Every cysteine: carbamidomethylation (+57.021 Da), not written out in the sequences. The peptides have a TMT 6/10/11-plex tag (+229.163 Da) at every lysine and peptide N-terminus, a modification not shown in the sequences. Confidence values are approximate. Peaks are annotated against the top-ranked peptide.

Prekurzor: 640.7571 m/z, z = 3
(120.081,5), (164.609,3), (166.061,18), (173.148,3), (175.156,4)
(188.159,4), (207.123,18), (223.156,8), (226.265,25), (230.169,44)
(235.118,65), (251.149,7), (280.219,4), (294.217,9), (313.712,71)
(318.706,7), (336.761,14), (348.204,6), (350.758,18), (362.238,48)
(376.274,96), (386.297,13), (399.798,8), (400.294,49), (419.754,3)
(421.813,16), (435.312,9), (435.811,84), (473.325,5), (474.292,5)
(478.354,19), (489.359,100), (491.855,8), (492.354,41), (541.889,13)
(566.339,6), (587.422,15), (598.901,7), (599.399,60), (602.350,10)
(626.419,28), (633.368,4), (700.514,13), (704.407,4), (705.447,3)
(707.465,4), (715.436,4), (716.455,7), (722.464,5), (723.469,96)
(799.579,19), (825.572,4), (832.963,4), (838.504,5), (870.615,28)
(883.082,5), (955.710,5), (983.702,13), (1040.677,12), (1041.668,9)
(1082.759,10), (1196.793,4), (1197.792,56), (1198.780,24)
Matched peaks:
207.123	int. PH-CO
223.156	int. HI-CO
230.169	cleaved tag
235.118	int. PH
251.149	int. HI
294.217	b(1)++
313.712	y(3)++
348.204	int. PHI
350.758	b(2)++
362.238	y(4)++
376.274	y(1)
400.294	b(3)++
419.754	y(5)++
435.811	b(4)++
489.359	y(2)
492.354	b(5)++
541.889	b(6)++
587.422	b(1)
599.399	b(7)++
626.419	y(3)
700.514	b(2)
716.455	b(9)++
723.469	y(4)
799.579	b(3)
838.504	y(5)
870.615	b(4)
955.710	a(5)
983.702	b(5)
1082.759	b(6)
1197.792	b(7)
Proposed peptide: KLVAIVDPHIK
Estimated confidence: confident
Close rivals: none
Share of listed intensity explained: 79% | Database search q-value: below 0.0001 | Measured neutral mass: 1919.249 Da | Residues whose order the peaks leave open: none

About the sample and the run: Sample species: Homo sapiens. Conditions of this sample: strain: SaOS-2; material: osteosarcoma cells; tmt mix: MST4 overexpression and empty vector control, three replicates each. The protease here was trypsin. Acquisition: HCD on Orbitrap Fusion.